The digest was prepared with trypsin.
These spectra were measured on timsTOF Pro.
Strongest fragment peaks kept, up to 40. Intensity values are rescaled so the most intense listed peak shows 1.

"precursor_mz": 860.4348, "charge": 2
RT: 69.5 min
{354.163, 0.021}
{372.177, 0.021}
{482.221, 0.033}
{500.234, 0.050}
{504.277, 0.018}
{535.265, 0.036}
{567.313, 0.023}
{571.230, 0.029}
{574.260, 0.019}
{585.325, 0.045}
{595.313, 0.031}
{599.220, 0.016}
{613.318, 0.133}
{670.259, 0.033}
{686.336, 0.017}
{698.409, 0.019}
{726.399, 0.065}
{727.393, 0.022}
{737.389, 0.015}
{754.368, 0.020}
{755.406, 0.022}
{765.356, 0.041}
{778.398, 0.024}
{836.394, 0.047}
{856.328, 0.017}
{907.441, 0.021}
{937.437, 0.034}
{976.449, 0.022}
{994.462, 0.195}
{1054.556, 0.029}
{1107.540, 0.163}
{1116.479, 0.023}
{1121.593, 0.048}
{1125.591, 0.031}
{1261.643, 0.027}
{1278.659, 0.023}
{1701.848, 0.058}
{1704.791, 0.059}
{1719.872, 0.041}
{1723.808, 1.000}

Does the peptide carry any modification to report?
Yes, record carbamidomethylation on C14.

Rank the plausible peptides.
1. EELAGIIGTATESC[Carbamidomethyl]IR, probability 0.99

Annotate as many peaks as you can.
994.462 -> y9; 1107.540 -> y10; 613.318 -> b6; 726.399 -> b7; 500.234 -> b5; 836.394 -> y7; 585.325 -> a6; 765.356 -> y6; 535.265 -> y4; 937.437 -> y8; 482.221 -> b5-H2O; 595.313 -> b6-H2O; 976.449 -> y9-H2O; 372.177 -> b3; 354.163 -> b3-H2O; 698.409 -> a7

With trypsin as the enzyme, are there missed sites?
Zero.

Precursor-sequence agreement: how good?
The theoretical value, m/z 860.4327, yields a relative error of +2.4 ppm.

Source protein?
cAMP-binding domain of CRP or a regulatory subunit of cAMP-dependent protein kinases (SAMN05444388_105278, A0A1M5P8Y2), residues 180 to 195; it is shared, with other genes numbering 1.

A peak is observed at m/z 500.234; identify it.
m/z 500.234 = b5; the first 5 residues (EELAG), charge 1+.